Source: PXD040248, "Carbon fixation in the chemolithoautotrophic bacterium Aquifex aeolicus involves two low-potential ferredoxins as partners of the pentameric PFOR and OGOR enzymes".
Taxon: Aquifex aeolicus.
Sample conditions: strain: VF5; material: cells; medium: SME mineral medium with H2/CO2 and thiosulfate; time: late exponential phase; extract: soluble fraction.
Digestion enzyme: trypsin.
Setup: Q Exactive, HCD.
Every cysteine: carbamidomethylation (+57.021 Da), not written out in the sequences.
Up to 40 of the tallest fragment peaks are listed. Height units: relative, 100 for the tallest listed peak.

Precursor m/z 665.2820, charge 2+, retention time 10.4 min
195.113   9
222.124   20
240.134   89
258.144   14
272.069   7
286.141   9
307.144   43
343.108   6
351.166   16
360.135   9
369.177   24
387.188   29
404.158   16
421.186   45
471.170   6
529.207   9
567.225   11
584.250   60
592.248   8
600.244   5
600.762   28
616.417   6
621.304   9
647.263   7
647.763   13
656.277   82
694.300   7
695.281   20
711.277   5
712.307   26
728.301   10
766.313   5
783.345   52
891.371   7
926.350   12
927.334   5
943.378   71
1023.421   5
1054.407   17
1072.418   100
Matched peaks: 307.144 -> y2 +CK, 421.186 -> y3 +N, 584.250 -> y4 +Y, 712.307 -> y5 +Q, 783.345 -> y6 +A, 943.378 -> y7 +C, 1072.418 -> y8 +E, 600.762 -> y9 2+ +K, 258.144 -> b2 +EK, 387.188 -> b3 +E, 1023.421 -> b8, 404.158 -> y3-NH3, 567.225 -> y4-NH3, 695.281 -> y5-NH3, 766.313 -> y6-NH3, 926.350 -> y7-NH3, 1054.407 -> y8-H2O, 592.248 -> y9-NH3 2+, 240.134 -> b2-H2O, 369.177 -> b3-H2O, 529.207 -> b4-H2O, 600.244 -> b5-H2O, 728.301 -> b6-H2O, 891.371 -> b7-H2O, 656.277 -> precursor-H2O 2+, 360.135 -> int CAQ
Proposed peptide: EKECAQYNCK, 0.99
Monoisotopic mass: 1328.5489 Da
Explained intensity: 86%
Bonds covered: 8 of 9
Protein: Ferredoxin oxidoreductase 2 subunit ForD (forD2, O67232)
Taxon: Aquifex aeolicus
Precursor neutral mass: 1328.549 Da
Stretches of unproven order: C9-K10